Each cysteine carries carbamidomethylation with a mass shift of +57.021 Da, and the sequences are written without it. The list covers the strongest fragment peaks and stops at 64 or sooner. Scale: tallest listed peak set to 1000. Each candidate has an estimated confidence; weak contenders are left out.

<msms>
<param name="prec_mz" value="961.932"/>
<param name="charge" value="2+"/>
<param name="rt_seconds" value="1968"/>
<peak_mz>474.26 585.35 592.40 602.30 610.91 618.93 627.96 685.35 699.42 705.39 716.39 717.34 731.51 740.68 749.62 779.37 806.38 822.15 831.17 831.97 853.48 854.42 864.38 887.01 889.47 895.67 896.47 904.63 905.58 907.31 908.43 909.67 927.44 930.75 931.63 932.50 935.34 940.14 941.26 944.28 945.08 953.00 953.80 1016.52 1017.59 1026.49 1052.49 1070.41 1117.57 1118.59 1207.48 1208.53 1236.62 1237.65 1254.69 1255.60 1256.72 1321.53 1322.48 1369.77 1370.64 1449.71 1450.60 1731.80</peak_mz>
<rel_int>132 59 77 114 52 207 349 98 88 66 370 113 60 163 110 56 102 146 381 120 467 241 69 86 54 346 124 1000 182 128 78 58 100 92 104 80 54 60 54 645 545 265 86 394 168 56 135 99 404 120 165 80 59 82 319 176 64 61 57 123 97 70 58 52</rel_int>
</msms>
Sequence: DFYQDHTYHNQWLR
Posterior probability: 99%
Also possible: nothing close
Chemical formula: C88H115N25O25 | Backbone bonds with an ion: 11 of 13 | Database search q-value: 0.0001 | Neutral mass: 1921.849 Da
Identified fragments: 474.26 is y3 | 585.35 is y4-NH3 | 602.30 is y4 | 618.93 is y9-H2O++ | 627.96 is y9++ | 685.35 is y10++ | 699.42 is y5-NH3 | 716.39 is y5 | 717.34 is y5 isotope | 749.62 is y11++ | 806.38 is b6 | 831.17 is y12++ | 853.48 is y6 | 854.42 is y6 isotope | 889.47 is b7-H2O | 895.67 is y13-H2O++ | 904.63 is y13++ | 907.31 is b7 | 908.43 is b7 isotope | 953.00 is precursor-H2O++ | 1016.52 is y7 | 1017.59 is y7 isotope | 1052.49 is b8-H2O | 1070.41 is b8 | 1117.57 is y8 | 1118.59 is y8 isotope | 1207.48 is b9 | 1208.53 is b9 isotope | 1236.62 is y9-H2O | 1237.65 is y9-NH3 | 1254.69 is y9 | 1255.60 is y9 isotope | 1321.53 is b10 | 1322.48 is b10 isotope | 1369.77 is y10 | 1370.64 is y10 isotope | 1449.71 is b11 | 1450.60 is b11 isotope | 1731.80 is b13-NH3

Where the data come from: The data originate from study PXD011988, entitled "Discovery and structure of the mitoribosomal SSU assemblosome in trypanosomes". Sample species: Trypanosoma brucei brucei TREU927. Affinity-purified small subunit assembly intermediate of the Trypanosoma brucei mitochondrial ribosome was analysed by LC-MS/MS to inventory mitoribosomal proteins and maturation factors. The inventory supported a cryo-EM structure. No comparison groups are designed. Conditions of this sample: strain: TREU927; material: affinity-purified mitoribosomal small subunit assembly intermediate. Peptides were generated by digestion with trypsin. Acquired on LTQ Orbitrap Elite. MS2 resolution: low (0.5 m/z tolerance).